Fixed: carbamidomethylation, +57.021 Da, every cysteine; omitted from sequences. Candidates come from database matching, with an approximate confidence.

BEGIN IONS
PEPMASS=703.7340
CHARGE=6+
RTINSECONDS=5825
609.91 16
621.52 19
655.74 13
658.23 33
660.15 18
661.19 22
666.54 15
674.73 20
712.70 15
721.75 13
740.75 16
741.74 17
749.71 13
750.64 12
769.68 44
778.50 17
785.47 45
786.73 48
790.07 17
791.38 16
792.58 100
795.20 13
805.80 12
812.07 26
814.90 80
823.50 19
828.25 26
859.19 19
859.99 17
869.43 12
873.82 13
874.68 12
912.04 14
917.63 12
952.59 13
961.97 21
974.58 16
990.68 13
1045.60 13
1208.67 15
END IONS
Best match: DTAERVLPYYKSTIVPHILKGEKVLIAAHGNSLRALIM (probable, 90%)
Mods: none | Elemental formula: C192H318N52O52S | Precursor mass error: +1.1 ppm | Matched intensity: 11% | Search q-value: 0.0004
Annotation:
* 785.47 = b7+
* 974.58 = y9+
* 1208.67 = b10+
* 1045.60 = b9+
* 917.63 = y8+ or b16++

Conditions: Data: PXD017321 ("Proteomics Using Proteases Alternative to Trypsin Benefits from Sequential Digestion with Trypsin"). The specimen is from Schizosaccharomyces pombe OY26. The sample: strain: oy26; material: whole cell lysate; extract: in-gel digest with AspN. The sample was digested using Asp-N. Mass spectrometer LTQ Orbitrap Elite, fragmentation CID. Expect fragment mass errors of up to 0.5 m/z.